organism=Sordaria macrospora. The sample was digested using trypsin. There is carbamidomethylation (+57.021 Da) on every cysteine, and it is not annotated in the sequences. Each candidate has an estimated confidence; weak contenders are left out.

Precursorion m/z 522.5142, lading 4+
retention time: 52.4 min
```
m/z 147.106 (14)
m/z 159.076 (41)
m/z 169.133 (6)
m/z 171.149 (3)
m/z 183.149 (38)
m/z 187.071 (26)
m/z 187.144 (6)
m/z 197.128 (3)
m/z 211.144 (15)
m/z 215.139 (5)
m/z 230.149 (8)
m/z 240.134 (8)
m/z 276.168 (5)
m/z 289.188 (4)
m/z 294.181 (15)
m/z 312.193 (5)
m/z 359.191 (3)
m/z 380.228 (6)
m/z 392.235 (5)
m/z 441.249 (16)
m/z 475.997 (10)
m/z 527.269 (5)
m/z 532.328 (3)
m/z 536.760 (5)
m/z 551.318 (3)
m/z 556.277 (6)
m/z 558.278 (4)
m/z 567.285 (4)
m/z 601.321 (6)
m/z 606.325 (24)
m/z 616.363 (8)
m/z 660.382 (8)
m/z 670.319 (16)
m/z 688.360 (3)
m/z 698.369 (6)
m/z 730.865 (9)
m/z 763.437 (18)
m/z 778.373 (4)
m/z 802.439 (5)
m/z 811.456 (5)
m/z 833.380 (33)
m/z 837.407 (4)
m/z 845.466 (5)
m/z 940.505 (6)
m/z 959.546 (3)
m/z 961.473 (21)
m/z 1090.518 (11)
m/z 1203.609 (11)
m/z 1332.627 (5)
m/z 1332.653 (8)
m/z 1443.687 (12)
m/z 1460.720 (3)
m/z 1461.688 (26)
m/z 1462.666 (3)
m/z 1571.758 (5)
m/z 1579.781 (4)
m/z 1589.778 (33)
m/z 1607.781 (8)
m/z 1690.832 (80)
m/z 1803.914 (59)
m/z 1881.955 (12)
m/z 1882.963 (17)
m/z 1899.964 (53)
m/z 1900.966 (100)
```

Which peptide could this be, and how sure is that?
1. GEPLTKEEIEKYNDFFK 0.99

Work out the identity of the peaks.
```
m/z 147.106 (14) [unassigned]
m/z 159.076 (41) [a2]
m/z 169.133 (6) [unassigned]
m/z 171.149 (3) [unassigned]
m/z 183.149 (38) [internal PL-CO]
m/z 187.071 (26) [b2]
m/z 187.144 (6) [internal LT-CO]
m/z 197.128 (3) [internal LT-H2O]
m/z 211.144 (15) [internal PL]
m/z 215.139 (5) [internal LT]
m/z 230.149 (8) [internal TK]
m/z 240.134 (8) [unassigned]
m/z 276.168 (5) [y2-H2O]
m/z 289.188 (4) [unassigned]
m/z 294.181 (15) [y2]
m/z 312.193 (5) [internal PLT]
m/z 359.191 (3) [internal TKE]
m/z 380.228 (6) [unassigned]
m/z 392.235 (5) [unassigned]
m/z 441.249 (16) [y3]
m/z 475.997 (10) [y15++++]
m/z 527.269 (5) [unassigned]
m/z 532.328 (3) [unassigned]
m/z 536.760 (5) [y8-H2O++]
m/z 551.318 (3) [unassigned]
m/z 556.277 (6) [y4]
m/z 558.278 (4) [unassigned]
m/z 567.285 (4) [unassigned]
m/z 601.321 (6) [unassigned]
m/z 606.325 (24) [unassigned]
m/z 616.363 (8) [unassigned]
m/z 660.382 (8) [unassigned]
m/z 670.319 (16) [y5]
m/z 688.360 (3) [unassigned]
m/z 698.369 (6) [internal PLTKEE]
m/z 730.865 (9) [unassigned]
m/z 763.437 (18) [unassigned]
m/z 778.373 (4) [unassigned]
m/z 802.439 (5) [unassigned]
m/z 811.456 (5) [unassigned]
m/z 833.380 (33) [y6]
m/z 837.407 (4) [y13-NH3++]
m/z 845.466 (5) [unassigned]
m/z 940.505 (6) [unassigned]
m/z 959.546 (3) [unassigned]
m/z 961.473 (21) [y7]
m/z 1090.518 (11) [y8]
m/z 1203.609 (11) [y9]
m/z 1332.627 (5) [unassigned]
m/z 1332.653 (8) [y10]
m/z 1443.687 (12) [y11-H2O]
m/z 1460.720 (3) [unassigned]
m/z 1461.688 (26) [y11]
m/z 1462.666 (3) [unassigned]
m/z 1571.758 (5) [y12-H2O]
m/z 1579.781 (4) [unassigned]
m/z 1589.778 (33) [y12]
m/z 1607.781 (8) [unassigned]
m/z 1690.832 (80) [y13]
m/z 1803.914 (59) [y14]
m/z 1881.955 (12) [unassigned]
m/z 1882.963 (17) [y15-H2O]
m/z 1899.964 (53) [unassigned]
m/z 1900.966 (100) [y15]
```